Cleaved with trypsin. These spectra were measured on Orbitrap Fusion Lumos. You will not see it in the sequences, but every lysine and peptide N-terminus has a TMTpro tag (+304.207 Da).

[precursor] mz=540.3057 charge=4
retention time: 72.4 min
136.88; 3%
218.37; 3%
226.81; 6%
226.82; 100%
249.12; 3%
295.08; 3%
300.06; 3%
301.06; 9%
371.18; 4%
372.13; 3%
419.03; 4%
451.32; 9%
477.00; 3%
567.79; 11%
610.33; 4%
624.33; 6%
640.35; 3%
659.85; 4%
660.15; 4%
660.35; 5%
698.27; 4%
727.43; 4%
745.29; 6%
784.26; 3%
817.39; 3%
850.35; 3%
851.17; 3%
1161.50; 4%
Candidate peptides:
- DRSVEENLALFEK (strong)
Elemental formula: C83[13C]14H158N20[15N]4O30; Precursor error: +0.5 ppm; Cleavages seen: 5 of 12; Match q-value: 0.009; Order not fixed by the main ion series: D1-N7, F11-E12
Interpreted peaks: 451.32 -> y1; 567.79 -> b7 2+; 624.33 -> b8 2+; 659.85 -> b9 2+; 660.35 -> b9 2+ M+1; 727.43 -> y3